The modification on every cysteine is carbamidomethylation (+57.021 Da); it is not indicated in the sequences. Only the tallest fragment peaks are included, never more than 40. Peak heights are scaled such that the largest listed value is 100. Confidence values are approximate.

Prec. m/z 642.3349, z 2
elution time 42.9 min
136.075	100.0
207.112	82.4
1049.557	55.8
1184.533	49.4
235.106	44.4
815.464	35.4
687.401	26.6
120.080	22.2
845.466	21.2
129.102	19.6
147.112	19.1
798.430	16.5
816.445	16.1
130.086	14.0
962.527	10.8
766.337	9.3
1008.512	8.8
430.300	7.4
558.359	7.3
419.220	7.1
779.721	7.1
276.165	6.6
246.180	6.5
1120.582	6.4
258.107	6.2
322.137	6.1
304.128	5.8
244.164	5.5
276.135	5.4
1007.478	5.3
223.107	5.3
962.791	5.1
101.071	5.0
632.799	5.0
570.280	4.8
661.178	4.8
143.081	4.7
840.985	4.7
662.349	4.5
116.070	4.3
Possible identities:
1. YASFQEQALVK	very high
Modified residues: none; Calculated mass: 1282.6558 Da; Precursor error: -0.4 ppm; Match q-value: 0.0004; Protein's organism: Paramecium tetraurelia; Residues the ladder does not order: A8-L9
Matched peaks:
imm Y	136.075
a2	207.112
y9	1049.557
b2	235.106
y7	815.464
y6	687.401
imm F	120.080
y1-H2O	129.102
y1	147.112
y7-NH3	798.430
y1-NH3	130.086
y8	962.527
y4	430.300
y5	558.359
y2	246.180
y10	1120.582
QE internal	258.107
b3	322.137
b3-H2O	304.128
FQ internal	276.135
imm Q	101.071

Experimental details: Material from Paramecium tetraurelia was analysed. The proteins underwent trypsin digestion. Acquired on timsTOF Pro 2.